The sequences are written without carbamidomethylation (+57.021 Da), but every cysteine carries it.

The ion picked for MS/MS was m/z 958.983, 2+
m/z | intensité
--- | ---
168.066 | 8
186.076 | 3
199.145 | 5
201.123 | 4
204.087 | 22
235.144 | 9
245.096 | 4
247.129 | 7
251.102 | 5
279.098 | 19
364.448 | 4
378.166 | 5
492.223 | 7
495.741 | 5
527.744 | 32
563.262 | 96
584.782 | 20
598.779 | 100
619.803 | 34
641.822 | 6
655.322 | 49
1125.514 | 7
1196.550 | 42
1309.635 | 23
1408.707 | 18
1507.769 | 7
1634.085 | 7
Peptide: APM[+15.9949]YYRGAQAAIVVYDI (90%)
Mods: oxidation on M3
Calculated monoisotopic mass: 1915.9502 Da
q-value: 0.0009
Observed mass: 1915.951 Da
Fragment annotation:
199.145,int VV
245.096,int PM[+15.9949]
247.129,y2
251.102,int YD-CO
279.098,int YD
378.166,int VYD
527.744,b9²⁺
563.262,b10²⁺
598.779,b11²⁺
655.322,b12²⁺
1125.514,b10
1196.550,b11
1309.635,b12
1408.707,b13
1507.769,b14

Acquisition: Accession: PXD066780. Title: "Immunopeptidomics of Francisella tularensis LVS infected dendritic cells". No protease was added before measurement. Recorded on Q Exactive.